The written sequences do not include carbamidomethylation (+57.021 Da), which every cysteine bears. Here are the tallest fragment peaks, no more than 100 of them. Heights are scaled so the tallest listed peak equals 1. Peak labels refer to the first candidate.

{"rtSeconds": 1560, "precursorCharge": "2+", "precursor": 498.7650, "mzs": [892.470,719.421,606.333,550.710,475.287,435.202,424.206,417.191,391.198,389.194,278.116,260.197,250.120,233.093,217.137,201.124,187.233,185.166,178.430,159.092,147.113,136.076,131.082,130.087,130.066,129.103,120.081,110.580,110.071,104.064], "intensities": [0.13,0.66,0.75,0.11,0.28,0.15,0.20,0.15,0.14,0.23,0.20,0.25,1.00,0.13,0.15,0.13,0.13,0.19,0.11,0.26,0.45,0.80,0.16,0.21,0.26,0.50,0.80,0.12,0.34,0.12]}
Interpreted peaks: 147.11 = y1 +K; 260.20 = y2 +L; 475.29 = y4 +SQ; 606.33 = y5 +M; 719.42 = y6 +L; 278.12 = b2 +NY; 391.20 = b3 +L; 129.10 = y1-H2O; 130.09 = y1-NH3; 250.12 = a2; 136.08 = Imm-Y
Proposed sequence: NYLMSQLK [firm, 99%]
Calculated mass: 995.5110 Da
Share of listed intensity explained: 57%
Backbone bonds with an ion: 5 of 7
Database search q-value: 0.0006
Observed mass: 995.515 Da

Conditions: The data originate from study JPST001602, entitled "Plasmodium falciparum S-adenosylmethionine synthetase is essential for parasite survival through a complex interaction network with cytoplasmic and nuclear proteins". The sample: organism: Plasmodium falciparum; strain: NF54; extract: streptavidin pull-down of biotinylated proteins; method: nanoLC-MS/MS Orbitrap Exploris 480 DDA positive mode. Protease used: trypsin. Ions fragmented via HCD.